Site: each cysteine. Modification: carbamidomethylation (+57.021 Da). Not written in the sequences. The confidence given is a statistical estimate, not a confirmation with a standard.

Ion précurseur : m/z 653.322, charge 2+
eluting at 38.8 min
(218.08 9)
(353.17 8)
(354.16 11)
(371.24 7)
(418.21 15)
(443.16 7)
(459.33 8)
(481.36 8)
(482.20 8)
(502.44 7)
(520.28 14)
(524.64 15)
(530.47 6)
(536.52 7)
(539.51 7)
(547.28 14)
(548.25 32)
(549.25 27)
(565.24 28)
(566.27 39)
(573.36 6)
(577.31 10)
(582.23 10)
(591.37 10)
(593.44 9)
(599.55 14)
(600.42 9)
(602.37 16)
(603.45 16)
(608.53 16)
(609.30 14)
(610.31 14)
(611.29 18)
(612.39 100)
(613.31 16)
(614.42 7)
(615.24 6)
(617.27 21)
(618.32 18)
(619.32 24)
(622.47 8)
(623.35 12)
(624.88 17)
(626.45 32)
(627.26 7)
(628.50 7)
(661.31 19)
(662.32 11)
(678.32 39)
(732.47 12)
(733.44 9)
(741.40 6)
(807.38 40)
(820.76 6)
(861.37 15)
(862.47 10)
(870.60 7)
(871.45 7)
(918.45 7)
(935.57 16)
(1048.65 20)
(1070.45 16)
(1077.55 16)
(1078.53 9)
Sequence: QEIQELM[Oxidation]AEAK, 0.99
Modifications: oxidation on M7 | Bond coverage: 7 of 10 | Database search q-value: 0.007 | Measured neutral mass: 1304.629 Da
Ions assigned:
(218.08 9) [y2]
(353.17 8) [b3-H2O]
(354.16 11) [b3-NH3]
(371.24 7) [b3]
(418.21 15) [y4]
(443.16 7) [n/a]
(459.33 8) [y8-H2O^2]
(481.36 8) [n/a]
(482.20 8) [b4-NH3]
(502.44 7) [n/a]
(520.28 14) [n/a]
(524.64 15) [n/a]
(530.47 6) [n/a]
(536.52 7) [n/a]
(539.51 7) [n/a]
(547.28 14) [y5-H2O]
(548.25 32) [y5-NH3]
(549.25 27) [n/a]
(565.24 28) [y5]
(566.27 39) [n/a]
(573.36 6) [n/a]
(577.31 10) [n/a]
(582.23 10) [n/a]
(591.37 10) [n/a]
(593.44 9) [n/a]
(599.55 14) [n/a]
(600.42 9) [n/a]
(602.37 16) [n/a]
(603.45 16) [n/a]
(608.53 16) [n/a]
(609.30 14) [n/a]
(610.31 14) [n/a]
(611.29 18) [b5-NH3]
(612.39 100) [n/a]
(613.31 16) [n/a]
(614.42 7) [n/a]
(615.24 6) [n/a]
(617.27 21) [n/a]
(618.32 18) [n/a]
(619.32 24) [n/a]
(622.47 8) [n/a]
(623.35 12) [n/a]
(624.88 17) [n/a]
(626.45 32) [n/a]
(627.26 7) [n/a]
(628.50 7) [n/a]
(661.31 19) [y6-NH3]
(662.32 11) [n/a]
(678.32 39) [y6]
(732.47 12) [n/a]
(733.44 9) [n/a]
(741.40 6) [b6]
(807.38 40) [y7]
(820.76 6) [n/a]
(861.37 15) [n/a]
(862.47 10) [n/a]
(870.60 7) [n/a]
(871.45 7) [b7-NH3]
(918.45 7) [y8-NH3]
(935.57 16) [y8]
(1048.65 20) [y9]
(1070.45 16) [b9-H2O]
(1077.55 16) [n/a]
(1078.53 9) [n/a]

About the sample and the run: Organisms in this study: Mus musculus and Rattus norvegicus. Experimental condition: material: brain membrane fraction; treatment: affinity purification with anti-TAFA1; method: Orbitrap Elite, CID top10. Digestion was done with trypsin. Fragmentation | CID. Expect fragment mass errors of up to 0.5 m/z.